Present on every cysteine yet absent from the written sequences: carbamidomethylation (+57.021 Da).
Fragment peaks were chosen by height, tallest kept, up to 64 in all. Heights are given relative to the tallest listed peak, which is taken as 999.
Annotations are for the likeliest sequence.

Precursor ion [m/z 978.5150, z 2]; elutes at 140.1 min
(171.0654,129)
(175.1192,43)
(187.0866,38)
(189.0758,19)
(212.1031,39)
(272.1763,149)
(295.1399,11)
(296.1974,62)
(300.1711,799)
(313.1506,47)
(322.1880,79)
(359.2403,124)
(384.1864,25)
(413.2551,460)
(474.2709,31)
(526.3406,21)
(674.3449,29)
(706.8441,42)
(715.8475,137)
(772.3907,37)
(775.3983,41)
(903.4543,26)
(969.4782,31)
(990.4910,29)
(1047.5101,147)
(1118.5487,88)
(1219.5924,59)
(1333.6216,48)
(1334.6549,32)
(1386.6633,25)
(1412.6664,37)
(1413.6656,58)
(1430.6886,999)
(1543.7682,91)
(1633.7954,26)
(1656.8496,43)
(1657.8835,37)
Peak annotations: 175.1192: y1, 212.1031: int. PN, 272.1763: a2, 295.1399: int. PNT-H2O, 300.1711: b2, 313.1506: int. PNT, 359.2403: y3, 384.1864: int. PNTA, 413.2551: b3, 474.2709: y4, 526.3406: b4, 674.3449: y6, 706.8441: y14-H2O 2+, 715.8475: y14 2+, 772.3907: y15 2+, 775.3983: y7, 903.4543: y8, 990.4910: y9, 1047.5101: y10, 1118.5487: y11, 1219.5924: y12, 1333.6216: y13, 1412.6664: y14-H2O, 1413.6656: y14-NH3, 1430.6886: y14, 1543.7682: y15, 1656.8496: y16
Best candidate: LWLLPNTAGSQTAEDAIR (high, 99%)
Mods: none; Elemental formula: C86H138N24O28; Calculated mass: 1955.0112 Da; Mass error: +2.1 ppm; Intensity explained: 88%; Cleavages seen: 14 of 17; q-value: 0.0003; From protein: Thiazole synthase (thiG, A0T103); Neutral mass: 1955.015 Da

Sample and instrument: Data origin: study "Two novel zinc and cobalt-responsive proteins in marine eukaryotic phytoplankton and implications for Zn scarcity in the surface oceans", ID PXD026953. The sample: organism: Thalassiosira pseudonana; strain: CCMP1335; material: whole cells; treatment: cobalt added (no zinc); time: log phase; medium: EDTA-buffered trace metal seawater medium. Cleaved with trypsin. MS instrument: Q Exactive.